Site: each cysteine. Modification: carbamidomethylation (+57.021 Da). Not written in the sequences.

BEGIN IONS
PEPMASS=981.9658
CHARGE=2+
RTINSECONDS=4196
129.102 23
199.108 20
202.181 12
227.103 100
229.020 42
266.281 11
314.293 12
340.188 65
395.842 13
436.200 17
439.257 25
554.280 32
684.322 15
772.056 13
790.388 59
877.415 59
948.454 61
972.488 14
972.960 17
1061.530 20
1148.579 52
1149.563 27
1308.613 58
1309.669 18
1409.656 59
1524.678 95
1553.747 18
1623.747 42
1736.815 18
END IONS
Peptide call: PEIVDTCSLASPASVCRT
Probability correct: 99%
Alternatives: none in contention
Elemental formula: C80H135N23O30S2; Explained intensity: 78%; Cleavages seen: 11 of 17; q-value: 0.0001; Source protein: Leukotriene A-4 hydrolase (LTA4H, P09960); Location: 2-19; Organism: Homo sapiens; Neutral mass: 1961.917 Da
Ion assignments: a2 199.108; b2 227.103; b3 340.188; y3 436.200; b4 439.257; b5 554.280; y7 790.388; y8 877.415; y9 948.454; precursor-H2O++ 972.960; y10 1061.530; y11 1148.579; y12 1308.613; y13 1409.656; y14 1524.678; y15 1623.747; y16 1736.815

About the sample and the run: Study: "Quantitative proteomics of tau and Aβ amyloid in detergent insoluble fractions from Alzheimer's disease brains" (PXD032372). Taxonomy: Homo sapiens. Conditions of this sample: material: frontal cortex; clinical group: Alzheimer's disease. Protease for the digest: Lys-N. MS2 spectra: HCD, acquired on Orbitrap Eclipse.